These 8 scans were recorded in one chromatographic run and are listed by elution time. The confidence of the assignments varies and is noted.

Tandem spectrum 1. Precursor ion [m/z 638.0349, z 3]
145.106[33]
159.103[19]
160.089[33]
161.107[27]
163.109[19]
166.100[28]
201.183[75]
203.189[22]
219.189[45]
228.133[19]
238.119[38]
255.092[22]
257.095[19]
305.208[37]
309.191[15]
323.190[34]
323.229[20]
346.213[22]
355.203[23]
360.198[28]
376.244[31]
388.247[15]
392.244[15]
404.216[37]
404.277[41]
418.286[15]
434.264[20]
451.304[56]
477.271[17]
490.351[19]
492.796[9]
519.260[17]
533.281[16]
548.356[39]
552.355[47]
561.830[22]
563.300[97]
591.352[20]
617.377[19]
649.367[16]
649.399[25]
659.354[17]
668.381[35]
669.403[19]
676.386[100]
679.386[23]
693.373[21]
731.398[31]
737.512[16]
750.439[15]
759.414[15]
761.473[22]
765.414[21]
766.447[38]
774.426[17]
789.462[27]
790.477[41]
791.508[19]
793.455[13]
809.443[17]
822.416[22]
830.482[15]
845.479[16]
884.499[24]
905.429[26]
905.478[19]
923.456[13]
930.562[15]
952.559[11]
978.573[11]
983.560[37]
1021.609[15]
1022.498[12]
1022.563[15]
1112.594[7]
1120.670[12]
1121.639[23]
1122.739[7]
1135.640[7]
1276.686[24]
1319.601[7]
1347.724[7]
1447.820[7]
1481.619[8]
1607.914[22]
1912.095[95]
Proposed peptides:
#1 (itraq8)-SGNILPGTVVDTK(itraq8) via the M+3 peak, 0.99
Fragment ions: y1 (451.304), y2 (552.355), y4 (766.447), y8 (1120.670), y9^2 (617.377), b1 (392.244), b3 (563.300), b4 (676.386), b5 (789.462), y3-18 (649.367), y12-18^2 (750.439), b4-17 (659.354), a5 (761.473), whole tag (305.208)

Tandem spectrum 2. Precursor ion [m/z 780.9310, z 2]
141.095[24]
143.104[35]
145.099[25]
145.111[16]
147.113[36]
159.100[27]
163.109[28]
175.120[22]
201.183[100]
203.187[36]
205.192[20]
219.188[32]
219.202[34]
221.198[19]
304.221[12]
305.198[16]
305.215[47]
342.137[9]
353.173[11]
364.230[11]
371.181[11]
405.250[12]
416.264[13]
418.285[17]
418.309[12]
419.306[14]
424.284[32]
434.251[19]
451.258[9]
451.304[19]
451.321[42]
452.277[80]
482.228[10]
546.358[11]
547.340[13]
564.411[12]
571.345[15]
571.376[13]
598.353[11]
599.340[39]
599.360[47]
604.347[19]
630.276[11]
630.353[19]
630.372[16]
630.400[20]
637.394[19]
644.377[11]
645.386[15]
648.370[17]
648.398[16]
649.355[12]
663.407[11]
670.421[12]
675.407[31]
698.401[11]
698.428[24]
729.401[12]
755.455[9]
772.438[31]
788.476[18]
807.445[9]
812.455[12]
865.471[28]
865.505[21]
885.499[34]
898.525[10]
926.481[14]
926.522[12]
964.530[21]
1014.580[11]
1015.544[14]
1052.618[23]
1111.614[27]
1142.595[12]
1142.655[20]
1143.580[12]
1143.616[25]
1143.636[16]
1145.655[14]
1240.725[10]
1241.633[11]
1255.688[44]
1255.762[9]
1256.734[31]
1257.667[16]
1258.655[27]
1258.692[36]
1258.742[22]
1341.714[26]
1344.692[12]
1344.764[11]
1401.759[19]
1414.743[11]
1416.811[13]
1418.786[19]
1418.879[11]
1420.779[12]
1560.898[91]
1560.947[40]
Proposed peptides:
#1 (itraq8)-IQELQ(deam)VELQR, 0.80
Fragment ions: y1 (175.120), y3 (416.264), y5 (644.377), y8 (1015.544), y9 (1143.616), b2 (546.358), b3 (675.407), b4 (788.476), b7 (1145.655), b8 (1258.742), b8-18 (1240.725), parent-17^2 (772.438), parent (1560.898), whole tag (305.215)

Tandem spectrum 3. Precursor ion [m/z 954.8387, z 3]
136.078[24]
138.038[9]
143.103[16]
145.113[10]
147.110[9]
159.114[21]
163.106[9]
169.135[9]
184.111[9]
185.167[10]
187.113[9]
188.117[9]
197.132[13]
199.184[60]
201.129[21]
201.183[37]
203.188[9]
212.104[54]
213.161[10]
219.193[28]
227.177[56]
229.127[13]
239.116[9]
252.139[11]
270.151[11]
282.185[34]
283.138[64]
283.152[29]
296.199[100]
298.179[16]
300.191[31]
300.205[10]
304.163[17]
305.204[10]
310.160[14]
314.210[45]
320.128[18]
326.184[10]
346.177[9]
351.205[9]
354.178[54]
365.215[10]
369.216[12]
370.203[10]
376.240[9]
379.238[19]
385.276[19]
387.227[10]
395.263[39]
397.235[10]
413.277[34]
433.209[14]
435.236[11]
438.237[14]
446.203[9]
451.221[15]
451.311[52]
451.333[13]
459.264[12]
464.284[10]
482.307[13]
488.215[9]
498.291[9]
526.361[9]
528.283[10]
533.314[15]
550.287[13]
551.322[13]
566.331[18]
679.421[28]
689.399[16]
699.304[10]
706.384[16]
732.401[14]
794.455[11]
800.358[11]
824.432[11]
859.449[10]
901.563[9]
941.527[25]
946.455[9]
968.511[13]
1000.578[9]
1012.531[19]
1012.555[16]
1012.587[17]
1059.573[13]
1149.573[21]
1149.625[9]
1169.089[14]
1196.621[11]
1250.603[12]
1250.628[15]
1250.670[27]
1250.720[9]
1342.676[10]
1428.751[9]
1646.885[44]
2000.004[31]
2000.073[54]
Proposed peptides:
#1 ILSVISSYPNAAPVTVTHAFDLDK(itraq8), 0.99
Fragment ions: y1 (451.311), y3 (679.421), y4 (794.455), y5 (941.527), y6 (1012.555), y7 (1149.625), y8 (1250.670), y12 (1646.885), y16 (2000.073), y19^2 (1169.089), b2 (227.177), b3 (314.210), b4 (413.277), b5 (526.361), b3-18 (296.199), b4-18 (395.263), a2 (199.184), int(PNA) (283.138), int(LSV) (300.191), int(PNAA) (354.178), int(APVT) (369.216), int(SVIS) (387.227), int(YPNA) (446.203), int(ISSY) (451.221), int(PVTVT) (498.291), imm. Y (136.078)

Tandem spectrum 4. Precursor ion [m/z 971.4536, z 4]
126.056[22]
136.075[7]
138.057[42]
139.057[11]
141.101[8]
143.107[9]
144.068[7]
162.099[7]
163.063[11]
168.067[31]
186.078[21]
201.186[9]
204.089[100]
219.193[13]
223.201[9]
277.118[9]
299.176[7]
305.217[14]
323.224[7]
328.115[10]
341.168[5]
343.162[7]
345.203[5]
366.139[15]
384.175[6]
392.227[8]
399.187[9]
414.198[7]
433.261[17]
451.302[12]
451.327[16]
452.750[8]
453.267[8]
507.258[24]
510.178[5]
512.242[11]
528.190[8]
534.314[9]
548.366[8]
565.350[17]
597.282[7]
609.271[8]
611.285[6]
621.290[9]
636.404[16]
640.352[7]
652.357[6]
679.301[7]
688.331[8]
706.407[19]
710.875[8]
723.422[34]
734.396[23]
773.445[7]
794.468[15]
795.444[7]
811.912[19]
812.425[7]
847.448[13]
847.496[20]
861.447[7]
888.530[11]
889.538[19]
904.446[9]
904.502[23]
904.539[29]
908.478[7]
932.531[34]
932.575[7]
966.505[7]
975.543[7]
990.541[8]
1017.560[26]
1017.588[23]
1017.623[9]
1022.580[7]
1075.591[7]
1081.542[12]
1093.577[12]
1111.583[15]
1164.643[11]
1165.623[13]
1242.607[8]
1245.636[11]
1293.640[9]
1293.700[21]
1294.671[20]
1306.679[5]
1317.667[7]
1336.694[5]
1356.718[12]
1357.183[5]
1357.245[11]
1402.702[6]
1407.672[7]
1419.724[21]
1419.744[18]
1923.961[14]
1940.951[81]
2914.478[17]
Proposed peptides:
#1 (itraq8)-STPQEIEGAVEQGETVSDVSDVQ(deam)VEPETADK(itraq8), 0.25
#2 (itraq8)-STPQEIEGAVEQGETVSDVSDVQVEPETADK(itraq8) via the M+1 peak, 0.20
Fragment ions for the first candidate: y1 (451.327), y7 (1093.577), y10^2 (710.875), y12^2 (811.912), y13^2 (861.447), y15 (1923.961), b5 (847.448), whole tag (305.217)

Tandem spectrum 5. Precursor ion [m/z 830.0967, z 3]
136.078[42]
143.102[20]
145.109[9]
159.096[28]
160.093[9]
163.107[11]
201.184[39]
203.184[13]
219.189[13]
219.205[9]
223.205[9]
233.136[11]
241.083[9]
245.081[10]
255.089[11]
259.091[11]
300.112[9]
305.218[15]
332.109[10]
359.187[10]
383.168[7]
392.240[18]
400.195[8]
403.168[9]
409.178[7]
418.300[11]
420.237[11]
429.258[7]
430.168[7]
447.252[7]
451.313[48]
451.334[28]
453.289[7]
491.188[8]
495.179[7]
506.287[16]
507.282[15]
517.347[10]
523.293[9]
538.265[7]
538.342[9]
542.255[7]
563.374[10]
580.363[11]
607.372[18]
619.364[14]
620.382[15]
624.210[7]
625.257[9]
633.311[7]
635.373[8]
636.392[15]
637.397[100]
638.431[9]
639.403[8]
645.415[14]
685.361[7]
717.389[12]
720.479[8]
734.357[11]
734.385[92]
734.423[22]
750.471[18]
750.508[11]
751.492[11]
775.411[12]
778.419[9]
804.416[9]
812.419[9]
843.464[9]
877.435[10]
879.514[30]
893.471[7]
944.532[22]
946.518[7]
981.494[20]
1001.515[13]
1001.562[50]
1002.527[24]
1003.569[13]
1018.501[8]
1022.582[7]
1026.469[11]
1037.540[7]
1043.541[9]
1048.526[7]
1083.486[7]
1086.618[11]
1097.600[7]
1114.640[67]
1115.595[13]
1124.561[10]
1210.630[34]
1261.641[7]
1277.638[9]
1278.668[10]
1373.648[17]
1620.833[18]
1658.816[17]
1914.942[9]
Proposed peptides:
#1 (itraq8)-SNIDPLGLYSDEEIWK(itraq8) via the M+1 peak, 0.99
Fragment ions: y1 (451.313), y2 (637.397), y3 (750.471), y4 (879.514), y7 (1210.630), y8 (1373.648), y15^2 (1048.526), b1 (392.240), b2 (506.287), b3 (619.364), b4 (734.385), b6 (944.532), b7 (1001.562), b8 (1114.640), y2-17 (620.382), b8-17 (1097.600), int(LGLY) (447.252), imm. Y (136.078)

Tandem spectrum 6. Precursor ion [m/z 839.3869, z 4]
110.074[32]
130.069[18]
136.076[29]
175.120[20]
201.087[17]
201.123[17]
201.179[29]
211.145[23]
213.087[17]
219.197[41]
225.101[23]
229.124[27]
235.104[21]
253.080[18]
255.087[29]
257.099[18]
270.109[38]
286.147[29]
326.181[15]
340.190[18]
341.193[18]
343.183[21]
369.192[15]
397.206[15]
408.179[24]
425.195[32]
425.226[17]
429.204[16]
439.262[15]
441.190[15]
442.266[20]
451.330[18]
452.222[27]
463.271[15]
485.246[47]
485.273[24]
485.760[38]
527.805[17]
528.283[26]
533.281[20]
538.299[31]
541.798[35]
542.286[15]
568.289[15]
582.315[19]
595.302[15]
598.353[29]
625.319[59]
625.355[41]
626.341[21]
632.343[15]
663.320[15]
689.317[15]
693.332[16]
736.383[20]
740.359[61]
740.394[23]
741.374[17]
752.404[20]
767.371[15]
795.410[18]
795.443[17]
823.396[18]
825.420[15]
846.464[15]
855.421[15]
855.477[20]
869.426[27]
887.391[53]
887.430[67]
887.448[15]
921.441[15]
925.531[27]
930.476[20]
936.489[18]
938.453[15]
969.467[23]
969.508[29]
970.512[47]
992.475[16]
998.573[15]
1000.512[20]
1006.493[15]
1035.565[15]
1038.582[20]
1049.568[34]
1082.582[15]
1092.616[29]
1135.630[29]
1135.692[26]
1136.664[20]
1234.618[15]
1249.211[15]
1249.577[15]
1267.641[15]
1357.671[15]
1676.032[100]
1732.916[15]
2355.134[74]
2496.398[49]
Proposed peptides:
#1 LDGLAESHPIEVEVNHAGEIDEIFDSISYR, 0.90
Fragment ions: y1 (175.120), y4 (538.299), y6 (740.359), y7 (887.430), y8 (1000.512), y11 (1357.671), b8 (823.396), b22 (2355.134), b23^2 (1234.618), b28^3 (1006.493), y7-18 (869.426), b14-18^2 (736.383), a2 (201.123), int(PIE) (340.190), imm. H (110.074), imm. Y (136.076)

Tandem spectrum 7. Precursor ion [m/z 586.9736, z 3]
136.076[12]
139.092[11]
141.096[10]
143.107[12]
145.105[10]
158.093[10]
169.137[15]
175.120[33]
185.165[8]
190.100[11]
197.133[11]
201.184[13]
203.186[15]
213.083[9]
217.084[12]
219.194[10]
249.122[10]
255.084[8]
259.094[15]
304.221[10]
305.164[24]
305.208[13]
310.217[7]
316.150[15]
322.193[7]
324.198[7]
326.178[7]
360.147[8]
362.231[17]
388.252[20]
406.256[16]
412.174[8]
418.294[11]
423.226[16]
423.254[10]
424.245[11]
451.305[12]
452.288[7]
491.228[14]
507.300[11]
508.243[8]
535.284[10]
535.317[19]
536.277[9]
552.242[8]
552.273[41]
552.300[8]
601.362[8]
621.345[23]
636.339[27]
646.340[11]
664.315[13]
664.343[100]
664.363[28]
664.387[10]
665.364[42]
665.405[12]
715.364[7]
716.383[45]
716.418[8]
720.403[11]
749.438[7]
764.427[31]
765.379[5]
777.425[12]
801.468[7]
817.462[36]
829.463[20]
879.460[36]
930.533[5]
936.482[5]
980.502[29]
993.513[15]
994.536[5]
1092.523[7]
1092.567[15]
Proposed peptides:
#1 (itraq8)-TEEITDVLETFR via the M+2 peak, 0.99
Fragment ions: y1 (175.120), y2 (322.193), y4 (552.273), y5 (665.364), y6 (764.427), y7 (879.460), y8 (980.502), b1 (406.256), b3 (664.343), b4 (777.425), b6 (993.513), b7 (1092.567), y1-17 (158.093), y2-17 (305.164), b3-18 (646.340), a2 (507.300), a3 (636.339), a4 (749.438), int(TDV) (316.150)

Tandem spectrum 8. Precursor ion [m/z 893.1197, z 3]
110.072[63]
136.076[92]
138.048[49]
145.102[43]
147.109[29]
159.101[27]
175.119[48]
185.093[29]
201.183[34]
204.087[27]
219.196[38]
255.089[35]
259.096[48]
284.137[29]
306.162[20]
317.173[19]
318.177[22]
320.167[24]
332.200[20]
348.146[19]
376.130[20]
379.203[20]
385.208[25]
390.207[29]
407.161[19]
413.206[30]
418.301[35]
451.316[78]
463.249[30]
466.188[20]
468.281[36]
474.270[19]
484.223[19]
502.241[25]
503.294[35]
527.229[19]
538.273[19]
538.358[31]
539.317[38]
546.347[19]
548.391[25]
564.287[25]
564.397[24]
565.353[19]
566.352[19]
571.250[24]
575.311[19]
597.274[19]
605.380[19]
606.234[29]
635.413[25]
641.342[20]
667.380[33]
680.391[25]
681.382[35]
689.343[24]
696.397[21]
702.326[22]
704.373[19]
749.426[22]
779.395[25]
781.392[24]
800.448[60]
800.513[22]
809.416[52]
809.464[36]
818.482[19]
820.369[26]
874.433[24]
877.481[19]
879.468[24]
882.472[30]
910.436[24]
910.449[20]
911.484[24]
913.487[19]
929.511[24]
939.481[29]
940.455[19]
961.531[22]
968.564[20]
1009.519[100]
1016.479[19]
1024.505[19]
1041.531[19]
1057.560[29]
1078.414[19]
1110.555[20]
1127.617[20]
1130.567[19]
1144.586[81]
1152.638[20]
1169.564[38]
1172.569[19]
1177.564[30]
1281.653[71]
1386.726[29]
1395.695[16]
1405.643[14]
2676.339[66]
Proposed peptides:
#1 (itraq8)-LFDEMTQLLHSEQPSLLQSR via the M+1 peak, 0.98
Fragment ions: y1 (175.119), y3 (390.207), y4 (503.294), y7 (800.448), y9 (1057.560), y10 (1144.586), y11 (1281.653), y11^2 (641.342), b1 (418.301), b3 (680.391), b6 (1041.531), b7 (1169.564), y8-17 (911.484), y10-17^2 (564.287), int(PSLLQ) (539.317), imm. H (110.072)

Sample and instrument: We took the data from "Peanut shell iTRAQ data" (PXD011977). Organism of origin: Arachis hypogaea. Sample details: run type: fraction series; material: shell; extract: high-pH reversed-phase peptide fraction; itraq channels: mixed treatment conditions. The peptides come from proteins digested with trypsin. MS used: TripleTOF 5600.